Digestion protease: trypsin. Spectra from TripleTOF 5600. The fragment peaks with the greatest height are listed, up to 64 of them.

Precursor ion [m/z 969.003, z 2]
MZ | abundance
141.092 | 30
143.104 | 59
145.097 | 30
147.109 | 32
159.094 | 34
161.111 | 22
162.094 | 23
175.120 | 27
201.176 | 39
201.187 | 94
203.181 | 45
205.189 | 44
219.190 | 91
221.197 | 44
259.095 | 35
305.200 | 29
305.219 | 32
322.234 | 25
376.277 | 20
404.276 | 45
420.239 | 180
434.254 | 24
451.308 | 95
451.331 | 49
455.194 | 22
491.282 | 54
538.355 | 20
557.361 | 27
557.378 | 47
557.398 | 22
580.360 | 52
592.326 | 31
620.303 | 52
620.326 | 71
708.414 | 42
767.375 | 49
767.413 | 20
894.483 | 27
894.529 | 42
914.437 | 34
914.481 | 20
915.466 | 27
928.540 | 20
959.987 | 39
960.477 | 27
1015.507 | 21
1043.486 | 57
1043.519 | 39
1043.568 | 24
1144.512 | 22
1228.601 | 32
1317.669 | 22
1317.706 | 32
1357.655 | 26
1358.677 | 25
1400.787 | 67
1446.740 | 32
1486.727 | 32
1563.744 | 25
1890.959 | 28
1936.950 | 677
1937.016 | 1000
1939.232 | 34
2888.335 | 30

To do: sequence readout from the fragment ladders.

Neutral mass 1935.991 Da (precursor m/z 969.003, 2+).

Reading from the C-terminal end, the y series starts at water plus a proton (19.018):
y2 580.360: +561.342 = a gap that may be E + K(+304.21) (this step gives no order)
y3 708.414: +128.054 = Q
y4 894.483: +186.069 = W
y? 1317.669: +423.186 = an unassigned stretch
From the last y ion to the intact peptide (MH+): 619.33 = a gap that may be E + W, after taking off the terminal +304.21 (this step gives no order)

We read the b series from the N-terminus, starting from a proton (1.007):
b1 420.239: +419.232 = D with the terminal +304.21
b2 491.282: +71.043 = A
b3 620.326: +129.044 = E
b4 767.375: +147.049 = F
b6 1043.486: +276.111 = a gap that may be E + F (this step gives no order)

Putting the steps together: [+304.2054]-DAEF[276.111]WQ[561.342]. This is not a full sequence.

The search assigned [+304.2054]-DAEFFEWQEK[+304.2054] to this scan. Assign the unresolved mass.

- FE: calculated 276.111, observed 276.111
- EK[+304.2054]: calculated 561.343, observed 561.342
The peptide's calculated mass is 1935.983 Da.

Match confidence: near certain, 99%
Fragment annotation:
- 580.36: y2
- 708.41: y3
- 894.48: y4
- 1317.67: y7
- 1446.74: y8
- 420.24: b1
- 491.28: b2
- 620.33: b3
- 767.38: b4
- 1043.49: b6
- 1357.66: b8
- 592.33: a3
- 1015.51: a6
- 959.99: p-H2O++
- 960.48: p-NH3++
- 159.09: immonium W